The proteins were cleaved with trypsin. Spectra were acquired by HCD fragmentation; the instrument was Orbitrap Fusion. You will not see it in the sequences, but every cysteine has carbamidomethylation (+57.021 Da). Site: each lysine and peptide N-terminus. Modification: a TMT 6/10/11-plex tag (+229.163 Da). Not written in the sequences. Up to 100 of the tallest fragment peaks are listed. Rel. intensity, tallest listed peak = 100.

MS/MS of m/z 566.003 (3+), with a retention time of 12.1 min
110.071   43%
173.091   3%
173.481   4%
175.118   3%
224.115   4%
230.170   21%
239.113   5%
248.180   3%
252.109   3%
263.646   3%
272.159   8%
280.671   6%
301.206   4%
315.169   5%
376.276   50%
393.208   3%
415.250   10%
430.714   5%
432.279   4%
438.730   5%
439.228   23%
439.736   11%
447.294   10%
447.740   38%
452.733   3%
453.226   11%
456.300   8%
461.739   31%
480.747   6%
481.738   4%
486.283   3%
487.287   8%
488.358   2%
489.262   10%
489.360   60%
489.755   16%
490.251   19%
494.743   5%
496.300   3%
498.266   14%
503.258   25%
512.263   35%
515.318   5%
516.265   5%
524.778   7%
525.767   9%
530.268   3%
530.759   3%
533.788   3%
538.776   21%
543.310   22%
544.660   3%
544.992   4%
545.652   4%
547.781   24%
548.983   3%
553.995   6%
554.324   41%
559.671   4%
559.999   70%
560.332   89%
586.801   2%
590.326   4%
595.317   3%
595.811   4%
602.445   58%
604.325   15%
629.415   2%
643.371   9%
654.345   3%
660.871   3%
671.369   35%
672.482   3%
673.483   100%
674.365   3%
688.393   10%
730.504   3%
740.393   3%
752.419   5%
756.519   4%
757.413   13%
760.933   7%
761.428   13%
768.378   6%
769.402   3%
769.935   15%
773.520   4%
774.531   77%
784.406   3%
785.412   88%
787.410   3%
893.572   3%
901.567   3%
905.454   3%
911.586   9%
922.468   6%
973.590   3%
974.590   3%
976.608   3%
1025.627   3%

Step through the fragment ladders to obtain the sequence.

Neutral mass 1694.987 Da (precursor m/z 566.003, 3+).

y-ion ladder, read starting at the C-terminus, from H2O plus a proton (19.018):
y1 376.276: +357.258 = K(+229.16)
y2 489.360: +113.084 = L/I
y3 602.445: +113.085 = L/I
y4 673.483: +71.038 = A
y5 774.531: +101.048 = T
y6 911.586: +137.055 = H
y7 1025.627: +114.041 = N
Last y ion to whole peptide (MH+): 670.37 = a stretch of undetermined residues

b ladder (N-terminus first), start = proton (1.007):
b1 301.206: +300.199 = A with the terminal +229.16
b2 415.250: +114.044 = N
b3 543.310: +128.060 = Q
b4 671.369: +128.059 = Q
b5 785.412: +114.043 = N
b6 922.468: +137.056 = H

ANQQNHTALLK is the matched peptide, and its calculated mass is 1694.983 Da. Caveat: nothing in these steps tells L from I.

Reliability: 0.99
Identified fragments: 376.276 -> y1+, 489.360 -> y2+, 602.445 -> y3+, 673.483 -> y4+, 774.531 -> y5+, 911.586 -> y6+, 456.300 -> y6++, 1025.627 -> y7+, 301.206 -> b1+, 415.250 -> b2+, 543.310 -> b3+, 671.369 -> b4+, 785.412 -> b5+, 922.468 -> b6+, 461.739 -> b6++, 512.263 -> b7++, 547.781 -> b8++, 604.325 -> b9++, 660.871 -> b10++, 756.519 -> y5-H2O+, 893.572 -> y6-H2O+, 447.294 -> y6-H2O++, 654.345 -> b4-NH3+, 768.378 -> b5-NH3+, 452.733 -> b6-H2O++, 453.226 -> b6-NH3++, 503.258 -> b7-H2O++, 538.776 -> b8-H2O++, 595.317 -> b9-H2O++, 595.811 -> b9-NH3++, 515.318 -> a3+, 643.371 -> a4+, 757.413 -> a5+, 559.999 -> parent-H2O+++, 560.332 -> parent-NH3+++, 173.091 -> int TA, 224.115 -> int NH-CO, 239.113 -> int HT, 252.109 -> int NH, 110.071 -> immonium H, 230.170 -> whole tag